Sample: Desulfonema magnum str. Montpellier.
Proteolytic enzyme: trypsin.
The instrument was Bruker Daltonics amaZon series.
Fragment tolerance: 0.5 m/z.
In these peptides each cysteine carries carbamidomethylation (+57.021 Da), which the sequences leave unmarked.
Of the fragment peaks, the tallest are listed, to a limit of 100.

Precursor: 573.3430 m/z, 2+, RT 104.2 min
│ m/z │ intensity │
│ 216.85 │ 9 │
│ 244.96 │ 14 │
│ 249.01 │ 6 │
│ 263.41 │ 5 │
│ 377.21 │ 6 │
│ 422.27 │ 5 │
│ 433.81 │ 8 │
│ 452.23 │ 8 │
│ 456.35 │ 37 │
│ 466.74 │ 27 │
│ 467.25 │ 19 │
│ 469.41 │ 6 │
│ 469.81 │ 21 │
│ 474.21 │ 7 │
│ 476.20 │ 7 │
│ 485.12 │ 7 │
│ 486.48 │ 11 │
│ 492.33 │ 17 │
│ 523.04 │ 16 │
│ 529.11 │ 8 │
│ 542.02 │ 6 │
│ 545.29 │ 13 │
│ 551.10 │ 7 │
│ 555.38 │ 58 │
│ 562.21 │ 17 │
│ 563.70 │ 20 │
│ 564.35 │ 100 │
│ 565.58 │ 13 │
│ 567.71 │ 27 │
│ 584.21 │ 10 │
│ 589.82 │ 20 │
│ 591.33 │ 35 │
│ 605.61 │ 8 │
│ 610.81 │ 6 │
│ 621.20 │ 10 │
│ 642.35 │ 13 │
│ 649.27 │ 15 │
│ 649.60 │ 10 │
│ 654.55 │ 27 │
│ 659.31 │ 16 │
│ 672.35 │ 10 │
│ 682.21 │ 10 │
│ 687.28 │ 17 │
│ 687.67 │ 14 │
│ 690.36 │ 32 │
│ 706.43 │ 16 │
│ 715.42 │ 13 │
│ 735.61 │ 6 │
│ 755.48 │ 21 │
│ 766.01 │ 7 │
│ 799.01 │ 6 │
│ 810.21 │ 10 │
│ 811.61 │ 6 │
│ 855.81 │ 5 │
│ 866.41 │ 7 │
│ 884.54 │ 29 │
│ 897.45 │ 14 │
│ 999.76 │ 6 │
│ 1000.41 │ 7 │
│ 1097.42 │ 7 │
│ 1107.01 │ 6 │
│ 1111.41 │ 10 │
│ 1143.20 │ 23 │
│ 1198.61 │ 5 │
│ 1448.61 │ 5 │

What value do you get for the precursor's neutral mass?
First m/z − 1.00728, then × 2: 1144.671 Da.

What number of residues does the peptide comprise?
Residue count: 10.

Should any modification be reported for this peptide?
No modification to report.

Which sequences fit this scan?
NFETVVPVIK 0.99

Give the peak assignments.
456.35 is y(4) | 555.38 is y(5) +V | 654.55 is y(6) +V | 755.48 is y(7) +T | 884.54 is y(8) +E | 492.33 is b(4) | 591.33 is b(5) +V | 690.36 is b(6) +V | 999.76 is b(9) +PVI | 866.41 is y(8)-H2O | 433.81 is y(8)-H2O^2 | 474.21 is b(4)-H2O | 672.35 is b(6)-H2O | 564.35 is prec-H2O^2

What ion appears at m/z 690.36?
You are looking at b(6) at m/z 690.36, which corresponds to the first 6 residues (NFETVV), charge 1+.